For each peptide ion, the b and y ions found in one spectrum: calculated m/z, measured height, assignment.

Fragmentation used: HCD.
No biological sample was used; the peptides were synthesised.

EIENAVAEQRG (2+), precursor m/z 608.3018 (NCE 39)
picco 232.140 int. 80 y2+
picco 243.134 int. 180 b2+
picco 360.199 int. 539 y3+
picco 372.177 int. 40 b3+
picco 489.242 int. 190 y4+
picco 560.279 int. 999 y5+
picco 659.347 int. 549 y6+
picco 730.384 int. 390 y7+
picco 844.427 int. 350 y8+
picco 973.470 int. 390 y9+

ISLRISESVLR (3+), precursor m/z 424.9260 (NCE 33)
picco 175.119 int. 80 y1+
picco 201.123 int. 40 b2+
picco 288.203 int. 30 y2+
picco 387.271 int. 20 y3+
picco 470.309 int. 10 b4+
picco 474.303 int. 60 y4+
picco 480.285 int. 30 y8++
picco 536.827 int. 190 y9++
picco 580.343 int. 999 y10++
picco 603.346 int. 20 y5+
picco 690.378 int. 50 y6+
picco 803.462 int. 60 y7+
picco 985.568 int. 20 b9+

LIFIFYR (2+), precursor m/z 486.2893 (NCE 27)
picco 175.119 int. 20 y1+
picco 227.175 int. 220 b2+
picco 338.182 int. 20 y2+
picco 373.205 int. 20 y5++
picco 374.244 int. 40 b3+
picco 485.251 int. 180 y3+
picco 598.335 int. 170 y4+
picco 745.403 int. 999 y5+
picco 858.487 int. 60 y6+

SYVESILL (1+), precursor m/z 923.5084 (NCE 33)
picco 245.186 int. 210 y2+
picco 251.103 int. 999 b2+
picco 350.171 int. 719 b3+
picco 479.214 int. 340 b4+
picco 566.246 int. 360 b5+
picco 679.330 int. 90 b6+

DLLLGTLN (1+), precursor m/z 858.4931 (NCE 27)
picco 229.118 int. 370 b2+
picco 246.145 int. 190 y2+
picco 342.202 int. 999 b3+
picco 404.214 int. 200 y4+
picco 455.286 int. 300 b4+
picco 512.308 int. 170 b5+
picco 517.298 int. 300 y5+
picco 613.356 int. 440 b6+
picco 630.382 int. 210 y6+

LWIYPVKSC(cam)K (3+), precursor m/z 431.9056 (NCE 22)
picco 300.171 int. 470 b2+
picco 359.699 int. 490 y6++
picco 394.175 int. 10 y3+
picco 413.255 int. 20 b3+
picco 441.231 int. 280 y7++
picco 497.773 int. 999 y8++
picco 522.270 int. 30 y4+
picco 590.813 int. 589 y9++
picco 621.339 int. 10 y5+
picco 718.392 int. 260 y6+
picco 881.455 int. 70 y7+

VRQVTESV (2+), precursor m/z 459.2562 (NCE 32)
picco 118.086 int. 480 y1+
picco 205.118 int. 669 y2+
picco 256.177 int. 120 b2+
picco 292.679 int. 80 b5++
picco 384.235 int. 110 b3+
picco 483.304 int. 350 b4+
picco 584.352 int. 360 b5+
picco 713.394 int. 999 b6+
picco 800.426 int. 440 b7+
picco 818.437 int. 40 y7+

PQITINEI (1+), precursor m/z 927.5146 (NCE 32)
picco 226.119 int. 999 b2+
picco 339.203 int. 589 b3+
picco 375.187 int. 70 y3+
picco 440.250 int. 410 b4+
picco 553.334 int. 110 b5+
picco 589.319 int. 20 y5+
picco 667.377 int. 80 b6+
picco 796.420 int. 80 b7+

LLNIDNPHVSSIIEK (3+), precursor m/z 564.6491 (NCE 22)
picco 227.175 int. 200 b2+
picco 341.218 int. 40 b3+
picco 505.287 int. 20 y9++
picco 562.309 int. 30 y10++
picco 619.822 int. 120 y11++
picco 676.364 int. 130 y12++
picco 733.386 int. 999 y13++
picco 789.928 int. 110 y14++
picco 1009.568 int. 10 y9+

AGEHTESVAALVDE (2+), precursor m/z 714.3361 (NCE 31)
picco 148.060 int. 160 y1+
picco 263.087 int. 500 y2+
picco 362.156 int. 150 y3+
picco 406.183 int. 50 b8++
picco 441.701 int. 330 b9++
picco 475.240 int. 60 y4+
picco 477.220 int. 300 b10++
picco 496.215 int. 30 b5+
picco 533.762 int. 110 b11++
picco 546.277 int. 20 y5+
picco 625.258 int. 60 b6+
picco 712.290 int. 50 b7+
picco 811.358 int. 200 b8+
picco 882.395 int. 410 b9+
picco 953.432 int. 999 b10+
picco 1066.516 int. 490 b11+
picco 1165.585 int. 70 b12+

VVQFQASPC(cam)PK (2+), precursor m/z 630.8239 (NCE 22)
picco 147.113 int. 22 y1+
picco 199.144 int. 369 b2+
picco 244.166 int. 217 y2+
picco 327.203 int. 673 b3+
picco 404.196 int. 130 y3+
picco 467.726 int. 22 y8++
picco 474.271 int. 195 b4+
picco 501.249 int. 500 y4+
picco 531.755 int. 999 y9++
picco 581.290 int. 195 y10++
picco 588.281 int. 652 y5+
picco 602.330 int. 239 b5+
picco 659.318 int. 717 y6+
picco 673.367 int. 239 b6+
picco 760.399 int. 152 b7+
picco 787.377 int. 456 y7+
picco 934.445 int. 890 y8+
picco 1017.482 int. 87 b9+
picco 1062.504 int. 521 y9+
picco 1114.535 int. 22 b10+